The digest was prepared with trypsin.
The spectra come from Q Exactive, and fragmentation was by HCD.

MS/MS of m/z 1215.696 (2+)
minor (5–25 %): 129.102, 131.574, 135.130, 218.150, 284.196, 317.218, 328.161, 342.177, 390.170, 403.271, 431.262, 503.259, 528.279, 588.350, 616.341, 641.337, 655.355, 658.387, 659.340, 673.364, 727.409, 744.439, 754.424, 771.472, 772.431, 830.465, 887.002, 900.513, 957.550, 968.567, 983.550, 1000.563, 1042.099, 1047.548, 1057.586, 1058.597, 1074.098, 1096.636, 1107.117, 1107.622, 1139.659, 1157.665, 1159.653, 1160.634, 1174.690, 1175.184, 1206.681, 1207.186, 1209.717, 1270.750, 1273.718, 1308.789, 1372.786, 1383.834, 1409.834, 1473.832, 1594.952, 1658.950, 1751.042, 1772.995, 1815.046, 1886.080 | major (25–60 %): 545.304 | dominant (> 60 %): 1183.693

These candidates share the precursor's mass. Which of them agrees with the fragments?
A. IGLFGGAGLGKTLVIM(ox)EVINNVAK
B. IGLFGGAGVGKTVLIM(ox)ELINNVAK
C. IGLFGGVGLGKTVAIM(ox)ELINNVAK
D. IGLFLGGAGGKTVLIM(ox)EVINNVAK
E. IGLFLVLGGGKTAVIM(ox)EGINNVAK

Answer: B
How many b and y ions match? 16 for A, 31 for B, 20 for C, 13 for D and 13 for E.

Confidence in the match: 0.99
Fragment assignments: 1183.69 -> precursor-CH4SO++; 545.30 -> b(6); 1658.95 -> y(15); 1270.75 -> b(14); 1594.95 -> y(15)-CH4SO; 1383.83 -> b(15); 1157.67 -> b(13); 1207.19 -> precursor-NH3++; 431.26 -> b(4); 772.43 -> b(9); 1473.83 -> y(13); 658.39 -> y(6); 1047.55 -> y(9); 1273.72 -> y(11); 1409.83 -> y(13)-CH4SO; 830.47 -> b(17)++; 983.55 -> y(9)-CH4SO; 1058.60 -> b(12); 284.20 -> b(3); 744.44 -> a(9); 218.15 -> y(2); 1000.56 -> b(20)++; 771.47 -> y(7); 1209.72 -> y(11)-CH4SO; 754.42 -> b(9)-H2O; 655.36 -> b(8)-H2O; 616.34 -> b(7); 1096.64 -> y(10)-CH4SO; 1107.62 -> b(22)++ iso1; 1160.63 -> y(10); 957.55 -> b(11); 317.22 -> y(3); 900.51 -> y(8); 1074.10 -> y(21)++; 1206.68 -> precursor-H2O++; 1815.05 -> y(17); 1886.08 -> b(19); 588.35 -> a(7); 887.00 -> b(18)++; 1372.79 -> y(12); 1751.04 -> y(17)-CH4SO; 1308.79 -> y(12)-CH4SO; 528.28 -> y(5)-NH3; 390.17 -> int(IM(ox)E); 1042.10 -> y(21)-CH4SO++; 673.36 -> b(8); 328.16 -> int(NNV); 403.27 -> a(4); 129.10 -> y(1)-H2O; 1057.59 -> b(21)++; 342.18 -> int(INN); 1107.12 -> b(22)++; 1139.66 -> b(13)-H2O; 1773.00 -> b(18)